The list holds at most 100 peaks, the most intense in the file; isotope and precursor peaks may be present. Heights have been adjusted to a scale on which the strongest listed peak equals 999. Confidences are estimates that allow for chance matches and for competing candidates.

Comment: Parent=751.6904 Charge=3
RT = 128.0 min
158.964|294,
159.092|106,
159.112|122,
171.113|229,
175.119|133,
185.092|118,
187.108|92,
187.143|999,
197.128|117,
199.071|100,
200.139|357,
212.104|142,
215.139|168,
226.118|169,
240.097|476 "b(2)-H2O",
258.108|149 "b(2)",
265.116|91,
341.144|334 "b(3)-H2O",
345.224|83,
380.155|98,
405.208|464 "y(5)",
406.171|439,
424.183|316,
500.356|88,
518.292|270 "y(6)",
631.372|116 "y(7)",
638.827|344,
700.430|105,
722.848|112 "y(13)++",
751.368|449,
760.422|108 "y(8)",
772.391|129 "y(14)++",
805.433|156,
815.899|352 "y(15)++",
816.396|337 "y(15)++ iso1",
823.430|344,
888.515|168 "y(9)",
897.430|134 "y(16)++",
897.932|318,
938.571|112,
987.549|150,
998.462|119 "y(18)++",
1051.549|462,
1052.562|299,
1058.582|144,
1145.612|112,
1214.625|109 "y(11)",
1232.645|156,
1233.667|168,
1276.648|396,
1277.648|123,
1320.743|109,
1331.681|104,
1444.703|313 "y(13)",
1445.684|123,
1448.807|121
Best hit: EQTTYSVDDYYKEIIGGGSK
Estimated confidence: high
Modifications: none
Calculated monoisotopic mass: 2252.0485 Da
Error: +0.4 ppm
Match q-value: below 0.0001
From protein: ISWI chromatin-remodeling complex ATPase ISW2 (ISW2, Q08773)
Location: 749-768
Taxon: Saccharomyces cerevisiae
Neutral mass: 2252.049 Da
Order not fixed by the main ion series: E1-Q2, G16-K20

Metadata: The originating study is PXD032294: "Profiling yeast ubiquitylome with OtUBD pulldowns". The sample under study is from Saccharomyces cerevisiae. Experimental condition: material: whole cell lysate, affinity pulldown eluate; medium: YPD; time: mid-exponential phase. Enzymatic digestion was performed using trypsin. Recorded on Q Exactive.